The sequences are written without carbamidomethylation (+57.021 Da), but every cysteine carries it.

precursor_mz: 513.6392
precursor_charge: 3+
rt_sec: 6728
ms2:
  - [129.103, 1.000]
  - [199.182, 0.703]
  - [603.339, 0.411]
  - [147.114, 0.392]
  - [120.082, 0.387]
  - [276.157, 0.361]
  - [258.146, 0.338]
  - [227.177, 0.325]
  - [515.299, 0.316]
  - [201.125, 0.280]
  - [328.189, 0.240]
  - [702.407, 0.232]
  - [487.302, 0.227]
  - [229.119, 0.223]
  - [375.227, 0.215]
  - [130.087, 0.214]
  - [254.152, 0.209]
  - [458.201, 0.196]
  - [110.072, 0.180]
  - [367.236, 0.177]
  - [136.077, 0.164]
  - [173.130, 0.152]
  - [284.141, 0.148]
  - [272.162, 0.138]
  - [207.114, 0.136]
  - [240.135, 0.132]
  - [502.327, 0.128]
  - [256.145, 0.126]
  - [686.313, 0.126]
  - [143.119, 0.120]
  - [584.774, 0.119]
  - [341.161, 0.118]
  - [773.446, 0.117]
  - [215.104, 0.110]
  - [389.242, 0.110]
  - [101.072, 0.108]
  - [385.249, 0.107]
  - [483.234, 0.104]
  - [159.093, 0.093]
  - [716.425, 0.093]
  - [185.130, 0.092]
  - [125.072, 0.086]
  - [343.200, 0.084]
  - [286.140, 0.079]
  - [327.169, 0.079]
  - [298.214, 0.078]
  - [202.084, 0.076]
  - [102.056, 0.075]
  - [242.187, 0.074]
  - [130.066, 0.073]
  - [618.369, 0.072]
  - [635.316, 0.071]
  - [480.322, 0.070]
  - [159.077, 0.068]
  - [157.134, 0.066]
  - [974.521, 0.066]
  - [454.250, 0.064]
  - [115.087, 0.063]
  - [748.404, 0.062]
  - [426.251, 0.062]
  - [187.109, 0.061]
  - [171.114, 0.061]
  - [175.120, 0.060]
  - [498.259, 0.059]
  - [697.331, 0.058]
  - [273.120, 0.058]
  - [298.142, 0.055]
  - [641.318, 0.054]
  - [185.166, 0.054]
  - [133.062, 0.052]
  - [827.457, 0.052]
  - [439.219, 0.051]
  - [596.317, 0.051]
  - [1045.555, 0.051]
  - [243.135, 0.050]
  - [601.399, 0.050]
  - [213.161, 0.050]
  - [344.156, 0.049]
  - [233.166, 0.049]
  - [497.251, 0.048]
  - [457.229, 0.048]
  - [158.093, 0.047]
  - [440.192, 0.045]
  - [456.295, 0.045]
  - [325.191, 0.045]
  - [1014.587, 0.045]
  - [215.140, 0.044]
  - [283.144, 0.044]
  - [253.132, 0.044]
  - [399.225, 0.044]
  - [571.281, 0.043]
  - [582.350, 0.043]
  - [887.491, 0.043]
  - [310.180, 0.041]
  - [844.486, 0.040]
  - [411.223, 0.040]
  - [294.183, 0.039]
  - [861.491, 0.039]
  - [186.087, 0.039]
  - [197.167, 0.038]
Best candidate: LKPWGLQDVLIEK (confidence 99%)
Mass error: +5.8 ppm
Explained intensity: 26%
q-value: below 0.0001
Protein: non-specific serine/threonine protein kinase (SKY1, A0A1D8PDS9)
Residues: 749-761
Neutral mass: 1537.896 Da
Peak labels: 101.072 is imm. Q, 102.056 is imm. E, 129.103 is y1-H2O, 130.087 is y1-NH3, 147.114 is y1, 159.093 is imm. W, 242.187 is b2, 258.146 is y2-H2O, 276.157 is y2, 389.242 is y3, 502.327 is y4, 582.350 is b5, 601.399 is y5, 716.425 is y6, 827.457 is y7-NH3, 844.486 is y7, 1014.587 is y9

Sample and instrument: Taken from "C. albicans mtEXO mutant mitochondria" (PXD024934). The analysed material came from Candida albicans. Digestion: trypsin. For these measurements the instrument was LTQ Orbitrap Elite and fragmentation was done by HCD.